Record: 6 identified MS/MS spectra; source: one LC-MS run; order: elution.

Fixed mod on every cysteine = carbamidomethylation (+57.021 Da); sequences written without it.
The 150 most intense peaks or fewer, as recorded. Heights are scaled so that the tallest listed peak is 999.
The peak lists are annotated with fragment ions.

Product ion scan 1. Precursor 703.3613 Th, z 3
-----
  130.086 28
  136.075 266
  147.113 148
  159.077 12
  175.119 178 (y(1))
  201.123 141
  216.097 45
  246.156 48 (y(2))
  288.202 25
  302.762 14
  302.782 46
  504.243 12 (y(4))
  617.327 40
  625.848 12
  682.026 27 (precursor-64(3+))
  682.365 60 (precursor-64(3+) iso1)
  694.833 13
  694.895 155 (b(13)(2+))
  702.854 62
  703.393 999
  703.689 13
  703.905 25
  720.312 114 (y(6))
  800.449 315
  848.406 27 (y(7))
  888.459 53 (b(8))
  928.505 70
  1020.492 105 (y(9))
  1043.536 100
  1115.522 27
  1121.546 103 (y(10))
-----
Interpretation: VRGM[Oxidation]DITVVTTAKTDEEAR (confidence 90%)
PTMs: oxidation on M4
Bond coverage: 8 of 18
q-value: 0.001

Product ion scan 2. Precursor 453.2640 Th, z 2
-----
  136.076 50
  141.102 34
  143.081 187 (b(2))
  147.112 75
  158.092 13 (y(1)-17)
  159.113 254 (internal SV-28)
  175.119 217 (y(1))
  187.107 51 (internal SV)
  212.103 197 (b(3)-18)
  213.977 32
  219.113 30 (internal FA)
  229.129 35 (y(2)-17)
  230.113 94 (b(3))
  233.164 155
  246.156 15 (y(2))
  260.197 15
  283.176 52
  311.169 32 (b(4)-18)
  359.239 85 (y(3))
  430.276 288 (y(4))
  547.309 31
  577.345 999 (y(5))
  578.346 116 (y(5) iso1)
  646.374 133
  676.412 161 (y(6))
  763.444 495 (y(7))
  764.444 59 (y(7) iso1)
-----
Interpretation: AASVFALAR (confidence 99%)
PTMs: none
Bond coverage: 7 of 8
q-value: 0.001

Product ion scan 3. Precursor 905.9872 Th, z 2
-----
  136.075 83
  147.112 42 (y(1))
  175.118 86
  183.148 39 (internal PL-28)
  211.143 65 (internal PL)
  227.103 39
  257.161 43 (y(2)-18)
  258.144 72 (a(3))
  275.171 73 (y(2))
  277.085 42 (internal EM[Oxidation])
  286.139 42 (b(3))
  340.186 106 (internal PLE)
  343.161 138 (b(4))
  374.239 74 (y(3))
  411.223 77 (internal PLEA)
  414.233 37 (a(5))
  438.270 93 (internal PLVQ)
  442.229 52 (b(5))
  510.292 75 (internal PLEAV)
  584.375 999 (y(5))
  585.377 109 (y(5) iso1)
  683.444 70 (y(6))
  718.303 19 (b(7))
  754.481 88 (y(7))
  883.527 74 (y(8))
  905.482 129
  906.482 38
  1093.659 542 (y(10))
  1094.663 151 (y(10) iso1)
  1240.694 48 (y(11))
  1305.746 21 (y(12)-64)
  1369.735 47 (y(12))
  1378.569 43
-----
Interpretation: GDLGVEM[Oxidation]PLEAVPLVQK (confidence 99%)
PTMs: oxidation on M7
Bond coverage: 12 of 16
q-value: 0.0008

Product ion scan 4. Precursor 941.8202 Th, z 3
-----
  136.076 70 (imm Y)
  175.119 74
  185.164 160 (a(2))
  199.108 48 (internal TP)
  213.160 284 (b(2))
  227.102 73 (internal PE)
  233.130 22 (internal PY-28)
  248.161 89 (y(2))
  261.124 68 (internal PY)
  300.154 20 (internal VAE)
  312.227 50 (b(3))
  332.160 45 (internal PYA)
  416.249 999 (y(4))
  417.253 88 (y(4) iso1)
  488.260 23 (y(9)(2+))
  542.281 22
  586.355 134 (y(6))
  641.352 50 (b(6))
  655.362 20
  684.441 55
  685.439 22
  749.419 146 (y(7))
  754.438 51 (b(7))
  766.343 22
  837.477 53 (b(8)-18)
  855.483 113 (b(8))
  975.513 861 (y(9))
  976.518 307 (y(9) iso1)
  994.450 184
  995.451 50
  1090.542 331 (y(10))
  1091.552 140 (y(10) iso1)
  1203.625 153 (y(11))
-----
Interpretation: VLVAEELTPYASSM[Oxidation]LLDPEYGLPATK (confidence 90%)
PTMs: oxidation on M14
Bond coverage: 12 of 25
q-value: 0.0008

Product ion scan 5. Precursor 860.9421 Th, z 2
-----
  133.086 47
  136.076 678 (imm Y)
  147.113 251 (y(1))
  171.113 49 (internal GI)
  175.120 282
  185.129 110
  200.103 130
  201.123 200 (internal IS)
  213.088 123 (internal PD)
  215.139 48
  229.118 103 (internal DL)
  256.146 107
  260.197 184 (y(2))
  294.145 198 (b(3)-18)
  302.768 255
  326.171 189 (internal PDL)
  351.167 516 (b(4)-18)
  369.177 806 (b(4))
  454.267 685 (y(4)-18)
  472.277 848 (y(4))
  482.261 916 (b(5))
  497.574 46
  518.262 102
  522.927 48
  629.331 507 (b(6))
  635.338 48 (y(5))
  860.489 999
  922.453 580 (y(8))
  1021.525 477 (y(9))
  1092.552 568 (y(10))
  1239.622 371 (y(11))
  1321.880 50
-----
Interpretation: [Gln->pyro-Glu]-QISGIFAVAESYPDLK (confidence 99%)
PTMs: cyclisation to pyroglutamate on the N-terminus
Bond coverage: 9 of 15
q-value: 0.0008

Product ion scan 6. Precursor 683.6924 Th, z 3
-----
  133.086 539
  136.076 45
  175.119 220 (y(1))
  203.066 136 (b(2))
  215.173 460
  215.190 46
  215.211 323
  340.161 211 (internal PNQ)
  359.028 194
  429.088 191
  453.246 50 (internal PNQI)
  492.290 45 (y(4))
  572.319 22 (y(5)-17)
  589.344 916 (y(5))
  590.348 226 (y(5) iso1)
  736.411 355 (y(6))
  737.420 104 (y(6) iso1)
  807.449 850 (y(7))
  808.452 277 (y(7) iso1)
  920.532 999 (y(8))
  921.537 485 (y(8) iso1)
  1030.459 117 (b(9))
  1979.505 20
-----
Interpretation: SDFPNQINNVLAFPGLFR (confidence 90%)
PTMs: none
Bond coverage: 8 of 17
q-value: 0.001

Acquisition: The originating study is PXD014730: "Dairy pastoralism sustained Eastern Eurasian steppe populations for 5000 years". Conditions of this sample: organism: Homo sapiens (ancient); material: dental calculus; extract: demineralized, SP3 protein extraction. Digestion was done with trypsin. Analysis was carried out on Q Exactive.